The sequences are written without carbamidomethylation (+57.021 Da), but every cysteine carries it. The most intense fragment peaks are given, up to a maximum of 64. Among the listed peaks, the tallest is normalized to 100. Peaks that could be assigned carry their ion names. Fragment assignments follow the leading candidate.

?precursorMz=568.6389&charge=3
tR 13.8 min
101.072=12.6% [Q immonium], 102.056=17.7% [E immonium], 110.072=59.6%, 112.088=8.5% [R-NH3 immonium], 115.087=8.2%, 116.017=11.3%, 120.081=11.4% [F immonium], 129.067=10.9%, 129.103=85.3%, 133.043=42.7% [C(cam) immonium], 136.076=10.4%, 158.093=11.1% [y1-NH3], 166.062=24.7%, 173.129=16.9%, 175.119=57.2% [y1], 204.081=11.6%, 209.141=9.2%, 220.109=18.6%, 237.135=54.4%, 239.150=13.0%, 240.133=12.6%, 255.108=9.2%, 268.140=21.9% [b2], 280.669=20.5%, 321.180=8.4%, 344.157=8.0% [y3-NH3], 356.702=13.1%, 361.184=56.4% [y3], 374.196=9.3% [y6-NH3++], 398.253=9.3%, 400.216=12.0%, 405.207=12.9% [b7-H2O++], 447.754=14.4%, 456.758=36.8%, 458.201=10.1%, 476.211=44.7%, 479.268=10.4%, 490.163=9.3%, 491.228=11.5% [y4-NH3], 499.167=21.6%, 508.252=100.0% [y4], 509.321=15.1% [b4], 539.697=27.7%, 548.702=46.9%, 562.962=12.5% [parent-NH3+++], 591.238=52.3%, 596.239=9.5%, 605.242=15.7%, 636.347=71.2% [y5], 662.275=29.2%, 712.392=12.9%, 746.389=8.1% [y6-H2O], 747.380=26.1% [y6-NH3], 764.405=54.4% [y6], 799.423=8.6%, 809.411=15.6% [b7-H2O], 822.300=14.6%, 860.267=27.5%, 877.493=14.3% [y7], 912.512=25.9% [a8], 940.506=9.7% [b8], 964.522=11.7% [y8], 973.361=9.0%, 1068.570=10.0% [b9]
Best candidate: (-17.03)-QRLKCASLQKFGER
Probability: 0.99
Modifications: cyclisation to pyroglutamate on the N-terminus
Calculated mass: 1702.8937 Da
Precursor mass error: +0.7 ppm
Share of listed intensity explained: 44%
Protein's organism: Homo sapiens
Precursor neutral mass: 1702.895 Da

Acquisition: This one is from Homo sapiens. Recorded for this sample: material: PBMC supernatant (secretome). The sample was digested using trypsin. Fragmentation: HCD.